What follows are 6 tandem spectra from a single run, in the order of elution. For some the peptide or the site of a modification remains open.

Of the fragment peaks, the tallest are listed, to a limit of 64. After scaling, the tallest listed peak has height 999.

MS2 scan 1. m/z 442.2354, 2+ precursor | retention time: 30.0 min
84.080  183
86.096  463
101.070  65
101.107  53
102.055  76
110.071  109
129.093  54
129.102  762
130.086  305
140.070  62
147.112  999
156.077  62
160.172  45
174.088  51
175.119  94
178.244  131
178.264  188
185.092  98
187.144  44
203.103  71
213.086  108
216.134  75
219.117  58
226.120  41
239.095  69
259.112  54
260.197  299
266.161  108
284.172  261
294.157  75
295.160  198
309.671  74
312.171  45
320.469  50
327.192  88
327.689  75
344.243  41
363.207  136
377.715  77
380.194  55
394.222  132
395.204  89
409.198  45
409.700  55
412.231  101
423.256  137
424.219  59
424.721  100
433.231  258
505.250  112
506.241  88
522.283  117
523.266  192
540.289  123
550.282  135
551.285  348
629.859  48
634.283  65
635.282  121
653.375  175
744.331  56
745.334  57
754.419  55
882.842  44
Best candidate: ETLQQHK
Conf.: 95%
Next best: none close
What each peak is:
84.080  183 imm(K-NH3)
86.096  463 imm(L/I)
101.070  65 imm(Q)
101.107  53 imm(K)
102.055  76 a1
110.071  109 imm(H)
129.093  54 none
129.102  762 y1-H2O
130.086  305 y1-NH3
140.070  62 none
147.112  999 y1
156.077  62 none
160.172  45 none
174.088  51 none
175.119  94 none
178.244  131 none
178.264  188 none
185.092  98 none
187.144  44 none
203.103  71 a2
213.086  108 b2-H2O
216.134  75 none
219.117  58 none
226.120  41 none
239.095  69 none
259.112  54 none
260.197  299 none
266.161  108 y2-H2O
284.172  261 y2
294.157  75 none
295.160  198 none
309.671  74 none
312.171  45 none
320.469  50 none
327.192  88 y5^2+
327.689  75 none
344.243  41 none
363.207  136 none
377.715  77 y6^2+
380.194  55 none
394.222  132 y3-H2O
395.204  89 y3-NH3
409.198  45 none
409.700  55 none
412.231  101 y3
423.256  137 none
424.219  59 none
424.721  100 none
433.231  258 precursor-H2O^2+
505.250  112 none
506.241  88 none
522.283  117 y4-H2O
523.266  192 y4-NH3
540.289  123 y4
550.282  135 none
551.285  348 none
629.859  48 none
634.283  65 none
635.282  121 none
653.375  175 y5
744.331  56 none
745.334  57 none
754.419  55 y6
882.842  44 none

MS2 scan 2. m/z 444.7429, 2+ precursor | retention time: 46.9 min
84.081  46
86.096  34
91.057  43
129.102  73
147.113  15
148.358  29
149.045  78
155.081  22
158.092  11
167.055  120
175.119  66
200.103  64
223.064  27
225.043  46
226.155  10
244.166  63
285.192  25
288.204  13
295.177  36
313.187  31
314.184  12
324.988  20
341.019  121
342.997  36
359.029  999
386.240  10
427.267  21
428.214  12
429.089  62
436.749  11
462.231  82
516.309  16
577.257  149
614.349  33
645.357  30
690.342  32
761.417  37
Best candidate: DKEVELR
Conf.: 65%
Next best: something else (confidence 35%)
What each peak is:
84.081  46 imm(K-NH3)
86.096  34 imm(L/I)
91.057  43 none
129.102  73 none
147.113  15 none
148.358  29 none
149.045  78 none
155.081  22 none
158.092  11 y1-NH3
167.055  120 none
175.119  66 y1
200.103  64 none
223.064  27 none
225.043  46 none
226.155  10 none
244.166  63 none
285.192  25 none
288.204  13 y2
295.177  36 none
313.187  31 none
314.184  12 none
324.988  20 none
341.019  121 none
342.997  36 none
359.029  999 none
386.240  10 none
427.267  21 none
428.214  12 none
429.089  62 none
436.749  11 none
462.231  82 none
516.309  16 y4
577.257  149 none
614.349  33 none
645.357  30 y5
690.342  32 none
761.417  37 none

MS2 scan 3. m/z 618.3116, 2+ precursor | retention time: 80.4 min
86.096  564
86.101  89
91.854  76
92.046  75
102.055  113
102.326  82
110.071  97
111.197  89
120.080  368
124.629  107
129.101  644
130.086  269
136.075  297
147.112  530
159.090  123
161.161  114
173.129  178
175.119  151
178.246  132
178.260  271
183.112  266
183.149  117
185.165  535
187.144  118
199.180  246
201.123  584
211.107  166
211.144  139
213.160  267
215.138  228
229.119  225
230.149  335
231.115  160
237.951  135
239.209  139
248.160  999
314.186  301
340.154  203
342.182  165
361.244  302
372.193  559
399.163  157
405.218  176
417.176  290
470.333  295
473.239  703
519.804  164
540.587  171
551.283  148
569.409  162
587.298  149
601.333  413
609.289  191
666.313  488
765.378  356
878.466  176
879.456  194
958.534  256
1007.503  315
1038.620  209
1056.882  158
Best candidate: EVELVDQEFK
Conf.: 98%
Next best: none close
What each peak is:
86.096  564 imm(L/I)
86.101  89 none
91.854  76 none
92.046  75 none
102.055  113 a1
102.326  82 none
110.071  97 none
111.197  89 none
120.080  368 imm(F)
124.629  107 none
129.101  644 y1-H2O
130.086  269 y1-NH3
136.075  297 none
147.112  530 y1
159.090  123 none
161.161  114 none
173.129  178 none
175.119  151 none
178.246  132 none
178.260  271 none
183.112  266 none
183.149  117 none
185.165  535 none
187.144  118 none
199.180  246 none
201.123  584 a2
211.107  166 b2-H2O
211.144  139 none
213.160  267 none
215.138  228 none
229.119  225 b2
230.149  335 none
231.115  160 none
237.951  135 none
239.209  139 none
248.160  999 none
314.186  301 none
340.154  203 b3-H2O
342.182  165 none
361.244  302 none
372.193  559 none
399.163  157 none
405.218  176 y3-H2O
417.176  290 none
470.333  295 none
473.239  703 none
519.804  164 none
540.587  171 none
551.283  148 y4
569.409  162 none
587.298  149 none
601.333  413 none
609.289  191 none
666.313  488 y5
765.378  356 y6
878.466  176 y7
879.456  194 none
958.534  256 none
1007.503  315 y8
1038.620  209 none
1056.882  158 none

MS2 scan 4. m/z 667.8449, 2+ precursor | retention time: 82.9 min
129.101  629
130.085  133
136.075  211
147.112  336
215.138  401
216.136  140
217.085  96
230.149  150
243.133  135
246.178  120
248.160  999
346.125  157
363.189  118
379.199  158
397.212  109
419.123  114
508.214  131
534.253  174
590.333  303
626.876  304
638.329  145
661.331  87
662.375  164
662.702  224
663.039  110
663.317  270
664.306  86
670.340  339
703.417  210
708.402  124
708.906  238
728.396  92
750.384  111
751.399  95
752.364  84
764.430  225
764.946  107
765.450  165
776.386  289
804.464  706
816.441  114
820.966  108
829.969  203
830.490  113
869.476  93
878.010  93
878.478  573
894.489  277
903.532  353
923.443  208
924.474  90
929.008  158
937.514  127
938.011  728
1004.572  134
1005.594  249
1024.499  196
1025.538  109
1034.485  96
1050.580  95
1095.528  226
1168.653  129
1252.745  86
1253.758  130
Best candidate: no confident match

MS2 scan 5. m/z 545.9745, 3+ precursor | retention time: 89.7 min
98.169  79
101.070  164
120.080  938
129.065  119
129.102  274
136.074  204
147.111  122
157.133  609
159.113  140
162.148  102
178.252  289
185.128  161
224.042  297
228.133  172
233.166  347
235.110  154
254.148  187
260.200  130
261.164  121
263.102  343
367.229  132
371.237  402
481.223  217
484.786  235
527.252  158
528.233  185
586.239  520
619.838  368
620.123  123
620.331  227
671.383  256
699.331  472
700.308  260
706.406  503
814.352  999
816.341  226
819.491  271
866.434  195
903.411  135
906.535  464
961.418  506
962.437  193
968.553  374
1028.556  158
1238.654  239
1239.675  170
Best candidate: no peptide assigned

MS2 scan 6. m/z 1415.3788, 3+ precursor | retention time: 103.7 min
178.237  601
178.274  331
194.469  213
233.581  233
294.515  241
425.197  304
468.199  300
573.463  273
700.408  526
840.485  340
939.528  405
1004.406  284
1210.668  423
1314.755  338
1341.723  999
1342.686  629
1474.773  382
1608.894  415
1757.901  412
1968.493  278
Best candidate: no reliable match

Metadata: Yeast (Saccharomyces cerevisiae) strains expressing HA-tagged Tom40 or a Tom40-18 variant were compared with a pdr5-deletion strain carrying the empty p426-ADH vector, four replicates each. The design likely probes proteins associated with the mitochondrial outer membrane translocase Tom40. The protein sample was treated with trypsin for digestion. Peptide fragmentation: HCD.